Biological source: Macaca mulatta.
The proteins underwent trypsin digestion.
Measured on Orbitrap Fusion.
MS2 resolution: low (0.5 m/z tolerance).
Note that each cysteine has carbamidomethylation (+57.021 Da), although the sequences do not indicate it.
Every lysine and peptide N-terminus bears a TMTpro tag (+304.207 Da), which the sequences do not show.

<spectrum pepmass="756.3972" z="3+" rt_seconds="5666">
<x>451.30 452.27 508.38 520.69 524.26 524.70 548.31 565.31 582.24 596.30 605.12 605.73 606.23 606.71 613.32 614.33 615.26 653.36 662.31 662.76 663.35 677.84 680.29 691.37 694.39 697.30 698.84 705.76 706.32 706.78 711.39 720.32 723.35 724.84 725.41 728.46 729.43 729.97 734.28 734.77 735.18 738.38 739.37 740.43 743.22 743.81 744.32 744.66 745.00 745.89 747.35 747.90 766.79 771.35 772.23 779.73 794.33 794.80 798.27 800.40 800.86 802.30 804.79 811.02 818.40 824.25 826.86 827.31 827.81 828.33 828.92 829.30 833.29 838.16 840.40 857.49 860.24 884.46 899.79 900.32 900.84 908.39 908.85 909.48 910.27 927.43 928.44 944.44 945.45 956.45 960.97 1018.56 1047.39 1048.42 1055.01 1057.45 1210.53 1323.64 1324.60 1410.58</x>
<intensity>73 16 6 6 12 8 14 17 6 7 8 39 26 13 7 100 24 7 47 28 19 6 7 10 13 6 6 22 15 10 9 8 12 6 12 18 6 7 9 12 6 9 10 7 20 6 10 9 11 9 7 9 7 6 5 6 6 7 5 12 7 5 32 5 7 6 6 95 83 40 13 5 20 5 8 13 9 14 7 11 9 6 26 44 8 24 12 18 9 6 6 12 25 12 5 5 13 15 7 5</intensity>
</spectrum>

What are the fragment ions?
451.30 y1, 614.33 y2, 857.49 y4, 944.44 y5, 1057.45 y6, 771.35 b4, 884.46 b5, 1047.39 b6, 524.26 b6^2, 1210.53 b7, 605.73 b7^2, 1323.64 b8, 662.31 b8^2, 1410.58 b9, 705.76 b9^2, 827.31 b11^2, 908.85 b12^2, 596.30 y2-18, 725.41 y3-18, 840.40 y4-17, 927.43 y5-17, 653.36 b8-18^2, 818.40 b11-18^2, 452.27 y1 M+1, 615.26 y2 M+1, 928.44 y5-17 M+1, 945.45 y5 M+1, 1048.42 b6 M+1, 1324.60 b8 M+1

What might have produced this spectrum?
TSDYLYYISNEYK (0.99)

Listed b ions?
b4, b5, b6, b7, b8, b9, b11 and b12.

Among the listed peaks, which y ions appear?
y1, y2, y4, y5 and y6.

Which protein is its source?
Dipeptidyl peptidase 4 (DPP4, F6VRB0), residues 411 to 423; number of other genes with the same peptide: 1.

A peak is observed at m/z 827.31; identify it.
The signal at m/z 827.31 corresponds to b11^2, namely the first 11 residues (TSDYLYYISNE), charge 2+.